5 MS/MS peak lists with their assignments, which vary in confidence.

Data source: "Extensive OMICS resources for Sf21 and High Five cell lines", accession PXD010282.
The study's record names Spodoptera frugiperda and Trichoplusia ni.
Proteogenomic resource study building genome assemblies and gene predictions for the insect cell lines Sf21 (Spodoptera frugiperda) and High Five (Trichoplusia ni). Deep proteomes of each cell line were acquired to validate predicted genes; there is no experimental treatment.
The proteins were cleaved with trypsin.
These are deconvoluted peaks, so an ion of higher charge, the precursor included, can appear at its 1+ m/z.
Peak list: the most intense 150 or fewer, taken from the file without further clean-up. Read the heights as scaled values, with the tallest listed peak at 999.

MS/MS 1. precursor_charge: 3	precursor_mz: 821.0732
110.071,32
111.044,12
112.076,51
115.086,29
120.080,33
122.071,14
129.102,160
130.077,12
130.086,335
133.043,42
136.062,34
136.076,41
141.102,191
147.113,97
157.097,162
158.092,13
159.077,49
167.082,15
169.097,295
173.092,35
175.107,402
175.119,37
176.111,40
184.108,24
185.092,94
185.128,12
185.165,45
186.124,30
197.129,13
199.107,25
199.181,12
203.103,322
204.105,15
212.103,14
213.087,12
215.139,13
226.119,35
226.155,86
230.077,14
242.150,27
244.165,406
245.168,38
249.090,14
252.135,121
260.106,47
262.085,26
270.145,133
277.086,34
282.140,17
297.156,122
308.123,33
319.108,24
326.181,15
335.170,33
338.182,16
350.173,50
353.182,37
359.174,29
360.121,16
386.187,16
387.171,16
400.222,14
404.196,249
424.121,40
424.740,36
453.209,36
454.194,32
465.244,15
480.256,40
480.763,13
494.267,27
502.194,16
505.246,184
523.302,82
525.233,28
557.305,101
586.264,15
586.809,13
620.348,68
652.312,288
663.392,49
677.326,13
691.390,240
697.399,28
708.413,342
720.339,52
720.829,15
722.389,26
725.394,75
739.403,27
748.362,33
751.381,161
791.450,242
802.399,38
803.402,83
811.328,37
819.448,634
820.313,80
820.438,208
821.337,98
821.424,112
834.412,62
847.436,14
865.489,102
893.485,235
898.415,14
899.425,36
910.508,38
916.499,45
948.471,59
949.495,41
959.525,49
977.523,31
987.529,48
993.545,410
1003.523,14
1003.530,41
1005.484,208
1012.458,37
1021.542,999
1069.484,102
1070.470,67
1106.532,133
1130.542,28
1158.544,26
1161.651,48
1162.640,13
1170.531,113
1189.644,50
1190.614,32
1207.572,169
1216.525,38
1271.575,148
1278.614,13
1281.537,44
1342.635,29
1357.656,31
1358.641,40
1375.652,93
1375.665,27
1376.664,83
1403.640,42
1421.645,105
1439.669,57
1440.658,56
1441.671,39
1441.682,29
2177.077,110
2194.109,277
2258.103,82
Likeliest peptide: TTPTRPAPAQPATTGNM(ox)VFTC(cam)PK at M+1
Certainty: 99%
PTMs: oxidation on M17 and carbamidomethylation on C21
Formula: C105H170N30O34S2
Backbone bonds with an ion: 16 of 22
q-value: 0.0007
Protein match: SFRICE_024338 (SFRICE_024338, A0A2H1WBU0)
Species: Spodoptera frugiperda
Precursor neutral mass: 2460.198 Da (M+1 peak)
Ion assignments: 120.080: F immonium, 129.102: y1-H2O+, 130.086: y1-NH3+, 133.043: C(cam) immonium, 141.102: PA-CO internal, 147.113: y1+, 159.077: TG internal, 169.097: PA internal, 173.092: AT internal, 175.107: a2+, 176.111: a2+ isotope, 185.092: b2-H2O+, 199.107: TP internal, 203.103: b2+, 204.105: b2+ isotope, 226.119: QP internal, 226.155: y2-H2O+, 244.165: y2+, 245.168: y2+ isotope, 252.135: PAT-H2O internal, 262.085: NM(ox) internal, 270.145: PAT internal, 297.156: PAQ internal, 319.108: GNM(ox) internal, 386.187: y3-H2O+, 387.171: y3-NH3+, 404.196: y3+, 465.244: PAPAQ internal, 505.246: y4+, 523.302: PTRPA internal, 557.305: b5+, 586.809: b12-NH3++, 620.348: PTRPAP internal, 652.312: y5+, 697.399: a7+, 720.339: y13++, 725.394: b7+, 751.381: y6+, 834.412: y7-CH4SO+, 865.489: a9+, 893.485: b9+, 898.415: y7+, 899.425: y7+ isotope, 993.545: a10+, 1003.530: b10-H2O+, 1005.484: y9-CH4SO+, 1012.458: y8+, 1021.542: b10+, 1069.484: y9+, 1106.532: y10-CH4SO+, 1170.531: y10+, 1207.572: y11-CH4SO+, 1271.575: y11+, 1278.614: y12-CH4SO+, 1375.665: y13-CH4SO+, 1376.664: y13-CH4SO+ isotope, 1421.645: y13-H2O+, 1439.669: y13+, 2194.109: y21-CH4SO+, 2258.103: y21+

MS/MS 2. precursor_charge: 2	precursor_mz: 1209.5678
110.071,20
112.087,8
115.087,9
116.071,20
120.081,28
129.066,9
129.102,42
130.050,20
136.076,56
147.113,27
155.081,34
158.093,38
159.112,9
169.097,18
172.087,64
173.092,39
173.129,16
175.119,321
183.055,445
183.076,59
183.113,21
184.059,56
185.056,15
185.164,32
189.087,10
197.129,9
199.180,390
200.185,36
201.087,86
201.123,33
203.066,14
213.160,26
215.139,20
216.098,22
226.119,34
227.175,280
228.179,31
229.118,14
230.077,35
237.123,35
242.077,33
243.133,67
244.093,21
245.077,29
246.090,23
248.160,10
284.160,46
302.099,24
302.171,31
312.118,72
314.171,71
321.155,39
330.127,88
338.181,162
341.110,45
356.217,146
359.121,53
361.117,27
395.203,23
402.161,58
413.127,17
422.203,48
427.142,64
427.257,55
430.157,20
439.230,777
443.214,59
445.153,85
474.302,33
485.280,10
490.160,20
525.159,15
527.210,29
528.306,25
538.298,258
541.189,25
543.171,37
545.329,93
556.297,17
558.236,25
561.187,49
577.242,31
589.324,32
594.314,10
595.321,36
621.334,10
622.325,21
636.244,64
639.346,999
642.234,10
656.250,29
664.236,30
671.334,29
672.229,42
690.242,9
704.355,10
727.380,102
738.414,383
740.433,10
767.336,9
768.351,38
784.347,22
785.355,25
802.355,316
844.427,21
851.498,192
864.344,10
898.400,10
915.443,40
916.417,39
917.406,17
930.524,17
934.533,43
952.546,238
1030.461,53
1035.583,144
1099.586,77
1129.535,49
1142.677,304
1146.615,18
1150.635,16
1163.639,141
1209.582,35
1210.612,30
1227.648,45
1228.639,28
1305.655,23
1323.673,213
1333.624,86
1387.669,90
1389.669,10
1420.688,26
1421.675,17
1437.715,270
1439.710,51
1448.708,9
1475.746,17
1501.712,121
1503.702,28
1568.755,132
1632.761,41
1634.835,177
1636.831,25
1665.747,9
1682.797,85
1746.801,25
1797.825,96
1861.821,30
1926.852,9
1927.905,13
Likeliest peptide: LIEAEDNMNC(cam)QM(ox)TLVTVTYR at M+1
Certainty: 99%
PTMs: carbamidomethylation on C10 and oxidation on M12
Formula: C100H165N27O36S3
Backbone bonds with an ion: 18 of 19
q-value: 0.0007
Protein match: Small nuclear ribonucleoprotein Sm D3 (LOC118274735, A0A9R0DCQ1)
Species: Spodoptera frugiperda
Precursor neutral mass: 2417.121 Da (M+1 peak)
Ion assignments: 112.087: R-NH3 immonium, 136.076: Y immonium, 158.093: y1-NH3+, 173.092: EA-CO internal, 173.129: VT-CO internal, 175.119: y1+, 183.076: EA-H2O internal, 183.113: VT-H2O internal, 185.164: LV-CO internal, 197.129: TL-H2O internal, 199.180: a2+, 200.185: a2+ isotope, 201.087: EA internal, 201.123: VT internal, 213.160: LV internal, 215.139: TL internal, 227.175: b2+, 228.179: b2+ isotope, 230.077: DN internal, 243.133: IE internal, 245.077: ED internal, 246.090: NM internal, 284.160: TVT-H2O internal, 302.171: TVT internal, 312.118: EAE-H2O internal, 314.171: IEA internal, 321.155: y2-NH3+, 330.127: EAE internal, 338.181: y2+, 341.110: EDN-H2O internal, 356.217: b3+, 359.121: EDN internal, 361.117: DNM internal, 422.203: y3-NH3+, 427.257: b4+, 430.157: AEDN internal, 439.230: y3+, 443.214: IEAE internal, 445.153: EAED internal, 490.160: EDNM internal, 528.306: a5+, 538.298: y4+, 556.297: b5+, 621.334: y5-H2O+, 622.325: y5-NH3+, 639.346: y5+, 738.414: y6+, 851.498: y7+, 898.400: b8-H2O+, 916.417: b8+, 934.533: y8-H2O+, 952.546: y8+, 1030.461: b9+, 1035.583: y9-CH4SO+, 1099.586: y9+, 1163.639: y10-CH4SO+, 1227.648: y10+, 1323.673: y11-CH4SO+, 1387.669: y11+, 1437.715: y12-CH4SO+, 1501.712: y12+, 1568.755: y13-CH4SO+, 1632.761: y13+, 1682.797: y14-CH4SO+, 1746.801: y14+, 1797.825: y15-CH4SO+, 1861.821: y15+

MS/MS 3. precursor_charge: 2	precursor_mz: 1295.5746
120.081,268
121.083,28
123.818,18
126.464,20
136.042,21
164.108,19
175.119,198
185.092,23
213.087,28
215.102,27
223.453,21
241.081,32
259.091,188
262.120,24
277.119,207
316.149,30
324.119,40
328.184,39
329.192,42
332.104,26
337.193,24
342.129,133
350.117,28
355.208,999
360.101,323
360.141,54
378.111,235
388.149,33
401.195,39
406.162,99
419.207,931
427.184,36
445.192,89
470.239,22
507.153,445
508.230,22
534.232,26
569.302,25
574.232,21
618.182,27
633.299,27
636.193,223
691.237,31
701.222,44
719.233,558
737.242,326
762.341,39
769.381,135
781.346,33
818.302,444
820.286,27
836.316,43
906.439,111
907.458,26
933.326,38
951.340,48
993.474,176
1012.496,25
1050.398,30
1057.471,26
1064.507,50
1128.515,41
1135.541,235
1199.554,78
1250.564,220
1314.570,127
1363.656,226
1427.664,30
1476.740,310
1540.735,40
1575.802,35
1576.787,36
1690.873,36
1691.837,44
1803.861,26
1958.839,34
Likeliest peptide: C(pyrocam)SFEETVDVLLDAASHAEVDPM(ox)R
Certainty: 70%
Precursor neutral mass: 2589.135 Da
Ion assignments: 120.081: F immonium, 121.083: F immonium isotope, 175.119: y1+, 185.092: DP-CO internal, 213.087: DP internal, 215.102: VD internal, 241.081: EE-H2O internal, 259.091: EE internal, 277.119: FE internal, 316.149: TVD internal, 328.184: DVL internal, 342.129: EET-H2O internal, 350.117: a3+, 355.208: y3-CH4SO+, 360.101: b3-H2O+, 360.141: EET internal, 378.111: b3+, 388.149: FEE-H2O internal, 401.195: y3-H2O+, 406.162: FEE internal, 419.207: y3+, 445.192: ETVD internal, 507.153: b4+, 534.232: y4+, 569.302: y5-CH4SO+, 618.182: b5-H2O+, 633.299: y5+, 636.193: b5+, 719.233: b6-H2O+, 737.242: b6+, 762.341: y6+, 769.381: y7-CH4SO+, 818.302: b7-H2O+, 836.316: b7+, 906.439: y8-CH4SO+, 933.326: b8-H2O+, 951.340: b8+, 993.474: y9-CH4SO+, 1050.398: b9+, 1057.471: y9+, 1064.507: y10-CH4SO+, 1128.515: y10+, 1135.541: y11-CH4SO+, 1199.554: y11+, 1250.564: y12-CH4SO+, 1314.570: y12+, 1363.656: y13-CH4SO+, 1427.664: y13+, 1476.740: y14-CH4SO+, 1540.735: y14+, 1575.802: y15-CH4SO+

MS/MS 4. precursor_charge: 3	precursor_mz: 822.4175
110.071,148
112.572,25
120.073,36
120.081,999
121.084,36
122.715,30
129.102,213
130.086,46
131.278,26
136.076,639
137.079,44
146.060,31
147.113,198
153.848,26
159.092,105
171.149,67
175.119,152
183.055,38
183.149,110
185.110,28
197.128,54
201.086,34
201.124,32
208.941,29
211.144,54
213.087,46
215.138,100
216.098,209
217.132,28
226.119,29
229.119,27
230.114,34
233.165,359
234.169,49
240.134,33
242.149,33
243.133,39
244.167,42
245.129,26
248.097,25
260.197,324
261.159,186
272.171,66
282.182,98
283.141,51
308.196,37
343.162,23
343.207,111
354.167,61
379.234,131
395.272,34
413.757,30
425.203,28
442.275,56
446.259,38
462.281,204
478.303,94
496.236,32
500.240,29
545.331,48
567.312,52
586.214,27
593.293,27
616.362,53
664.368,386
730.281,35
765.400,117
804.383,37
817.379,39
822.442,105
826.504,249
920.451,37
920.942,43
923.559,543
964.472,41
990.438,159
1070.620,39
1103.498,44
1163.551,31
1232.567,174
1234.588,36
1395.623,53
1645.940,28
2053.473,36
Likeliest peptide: LFADESHW(kyn)LEYFPPLAVADLK
Certainty: 80%
Precursor neutral mass: 2464.231 Da
Ion assignments: 110.071: H immonium, 120.081: F immonium, 121.084: F immonium isotope, 129.102: y1-H2O+, 130.086: y1-NH3+, 136.076: Y immonium, 137.079: Y immonium isotope, 147.113: y1+, 159.092: W immonium, 183.149: PL-CO internal, 201.124: DL-CO internal, 211.144: PL internal, 215.138: LE-CO internal, 217.132: FP-CO internal, 229.119: DL internal, 233.165: a2+, 234.169: a2+ isotope, 242.149: AVA internal, 243.133: LE internal, 245.129: FP internal, 260.197: y2+, 261.159: b2+, 282.182: PLA internal, 308.196: PPL internal, 379.234: PPLA internal, 413.757: y8++, 446.259: y4+, 462.281: y9++, 478.303: PPLAV internal, 545.331: y5+, 567.312: PLAVAD internal, 616.362: y6+, 826.504: y8+, 923.559: y9+, 990.438: b8+, 1070.620: y10+, 1103.498: b9+, 1232.567: b10+, 1395.623: b11+

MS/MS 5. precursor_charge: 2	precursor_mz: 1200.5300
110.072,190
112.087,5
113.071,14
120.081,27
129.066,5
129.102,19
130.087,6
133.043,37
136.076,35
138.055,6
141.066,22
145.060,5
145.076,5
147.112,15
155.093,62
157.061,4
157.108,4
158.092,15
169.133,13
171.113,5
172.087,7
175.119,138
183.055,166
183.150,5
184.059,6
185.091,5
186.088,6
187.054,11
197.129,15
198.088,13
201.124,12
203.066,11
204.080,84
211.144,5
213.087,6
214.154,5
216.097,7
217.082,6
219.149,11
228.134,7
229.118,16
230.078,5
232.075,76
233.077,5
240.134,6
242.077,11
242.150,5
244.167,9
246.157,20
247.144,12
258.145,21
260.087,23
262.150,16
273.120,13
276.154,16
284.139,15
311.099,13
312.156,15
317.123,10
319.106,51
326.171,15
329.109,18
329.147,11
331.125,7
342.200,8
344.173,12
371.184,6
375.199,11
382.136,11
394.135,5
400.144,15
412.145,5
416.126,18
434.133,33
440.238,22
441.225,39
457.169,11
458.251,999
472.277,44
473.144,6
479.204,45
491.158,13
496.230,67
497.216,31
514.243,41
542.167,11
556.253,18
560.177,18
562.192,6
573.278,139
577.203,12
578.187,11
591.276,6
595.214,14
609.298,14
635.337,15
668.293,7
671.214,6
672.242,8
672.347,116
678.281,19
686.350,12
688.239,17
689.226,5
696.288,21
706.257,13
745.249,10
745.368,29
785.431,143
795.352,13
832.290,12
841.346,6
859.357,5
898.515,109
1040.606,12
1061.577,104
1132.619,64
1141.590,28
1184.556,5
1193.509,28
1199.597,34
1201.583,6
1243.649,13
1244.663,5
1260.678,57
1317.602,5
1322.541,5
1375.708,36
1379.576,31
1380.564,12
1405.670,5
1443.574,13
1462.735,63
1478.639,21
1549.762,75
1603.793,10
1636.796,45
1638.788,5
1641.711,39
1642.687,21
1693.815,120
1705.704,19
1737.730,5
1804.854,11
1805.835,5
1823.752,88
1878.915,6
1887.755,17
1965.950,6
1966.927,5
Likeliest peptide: C(cam)ASDGSQGSSSDQAYLIVDPWR at M+1
Certainty: 99%
PTMs: carbamidomethylation on C1
Formula: C100H151N29O38S
Backbone bonds with an ion: 19 of 21
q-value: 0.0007
Protein match: non-specific serine/threonine protein kinase (LOC118280564, A0A9R0DXX9)
Species: Spodoptera frugiperda
Precursor neutral mass: 2399.045 Da (M+1 peak)
Ion assignments: 112.087: R-NH3 immonium, 133.043: a1+, 136.076: Y immonium, 145.060: GS internal, 157.108: y1-H2O+, 158.092: y1-NH3+, 175.119: y1+, 185.091: DP-CO internal, 186.088: QG internal, 198.088: SQ-H2O internal, 203.066: SD internal, 204.080: a2+, 213.087: DP internal, 216.097: SQ internal, 232.075: b2+, 233.077: b2+ isotope, 242.077: SDG-H2O internal, 260.087: SDG internal, 273.120: GSQ internal, 284.139: PW internal, 312.156: VDP internal, 319.106: b3+, 331.125: SDQ internal, 344.173: y2-NH3+, 416.126: b4-H2O+, 434.133: b4+, 440.238: y3-H2O+, 441.225: y3-NH3+, 458.251: y3+, 473.144: b5-H2O+, 491.158: b5+, 556.253: y4-NH3+, 560.177: b6-H2O+, 573.278: y4+, 578.187: b6+, 672.347: y5+, 688.239: b7-H2O+, 689.226: b7-NH3+, 785.431: y6+, 832.290: b9-H2O+, 898.515: y7+, 1061.577: y8+, 1132.619: y9+, 1243.649: y10-NH3+, 1244.663: y10-NH3+ isotope, 1260.678: y10+, 1375.708: y11+, 1462.735: y12+, 1549.762: y13+, 1636.796: y14+, 1693.815: y15+, 1804.854: y16-NH3+